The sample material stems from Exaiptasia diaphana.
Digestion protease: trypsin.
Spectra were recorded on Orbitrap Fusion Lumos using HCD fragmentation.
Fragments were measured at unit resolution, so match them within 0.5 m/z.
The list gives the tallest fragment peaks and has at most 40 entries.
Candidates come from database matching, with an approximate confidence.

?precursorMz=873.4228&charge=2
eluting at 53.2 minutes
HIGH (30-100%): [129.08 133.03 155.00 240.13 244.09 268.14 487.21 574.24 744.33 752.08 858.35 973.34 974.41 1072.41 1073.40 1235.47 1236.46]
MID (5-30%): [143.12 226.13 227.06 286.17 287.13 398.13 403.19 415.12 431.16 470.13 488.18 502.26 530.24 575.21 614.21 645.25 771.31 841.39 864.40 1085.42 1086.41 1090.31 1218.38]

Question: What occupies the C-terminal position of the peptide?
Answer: Residue: lysine (K).

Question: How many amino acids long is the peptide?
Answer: Its length is 16 residues.

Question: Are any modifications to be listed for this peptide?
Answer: No.

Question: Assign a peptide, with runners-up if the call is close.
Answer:
1. DQPGIYVDNGISPNEK, probability 99%

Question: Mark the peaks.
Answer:
752.08  y14++
487.21  y4
1235.47  y11
973.34  y9
574.24  y5
1072.41  y10
244.09  b2
1236.46  y11 iso1
858.35  y8
1073.40  y10 iso1
744.33  y7
129.08  y1-H2O
974.41  y9 iso1
226.13  b2-H2O
864.40  precursor-H2O++
398.13  b4
575.21  y5 iso1
841.39  y8-NH3
488.18  y4 iso1
470.13  y4-NH3

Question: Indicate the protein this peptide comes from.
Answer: Neural cell adhesion molecule 1-like (A0A913XXA0), residues 69 to 84.

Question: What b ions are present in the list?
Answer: b2 and b4.

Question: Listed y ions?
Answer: y4, y5, y7, y8, y9, y10, y11 and y14.